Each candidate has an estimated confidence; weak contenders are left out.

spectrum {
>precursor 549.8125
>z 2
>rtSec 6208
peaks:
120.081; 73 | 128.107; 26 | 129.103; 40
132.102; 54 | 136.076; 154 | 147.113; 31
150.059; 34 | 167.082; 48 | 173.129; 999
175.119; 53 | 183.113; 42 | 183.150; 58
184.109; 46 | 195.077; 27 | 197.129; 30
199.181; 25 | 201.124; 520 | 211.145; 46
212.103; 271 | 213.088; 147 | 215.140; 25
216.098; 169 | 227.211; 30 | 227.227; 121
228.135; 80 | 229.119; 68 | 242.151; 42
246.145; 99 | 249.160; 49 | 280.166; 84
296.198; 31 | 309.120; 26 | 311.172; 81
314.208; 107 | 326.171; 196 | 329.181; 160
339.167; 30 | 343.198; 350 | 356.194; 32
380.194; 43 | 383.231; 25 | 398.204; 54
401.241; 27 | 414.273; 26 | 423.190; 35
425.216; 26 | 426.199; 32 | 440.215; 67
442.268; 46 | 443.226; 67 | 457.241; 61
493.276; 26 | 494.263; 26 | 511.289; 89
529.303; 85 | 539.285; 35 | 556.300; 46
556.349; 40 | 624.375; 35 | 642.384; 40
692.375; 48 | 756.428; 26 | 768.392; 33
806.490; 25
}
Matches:
1) SILSQINPNL: confident
Mods: none | Monoisotopic mass: 1097.6081 Da | Error: +2.2 ppm | Share of listed intensity explained: 71% | Backbone bonds with an ion: 8 of 9 | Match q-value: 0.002 | From protein: Zygote arrest protein 1 (zar1, Q7T3T8) | Residues: 56-65 | Organism: Danio rerio | Neutral mass: 1097.610 Da | Peptide ends: one end was not made by the enzyme | Order not shown by the fragments: S1-I2
Matched peaks: 132.102 [y1], 246.145 [y2], 343.198 [y3], 457.241 [y4], 201.124 [b2], 314.208 [b3], 401.241 [b4], 529.303 [b5], 642.384 [b6], 756.428 [b7], 228.135 [y2-H2O], 229.119 [y2-NH3], 326.171 [y3-NH3], 440.215 [y4-NH3], 768.392 [y7-NH3], 183.113 [b2-H2O], 296.198 [b3-H2O], 383.231 [b4-H2O], 511.289 [b5-H2O], 624.375 [b6-H2O], 173.129 [a2], 184.109 [internal NP-CO], 212.103 [internal NP], 216.098 [internal SQ], 242.151 [internal QI], 311.172 [internal LSQ-H2O], 329.181 [internal LSQ], 356.194 [internal QIN], 442.268 [internal ILSQ], 443.226 [internal SQIN]

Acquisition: Sample from Danio rerio. Proteolysis: trypsin. Spectra were acquired by HCD fragmentation.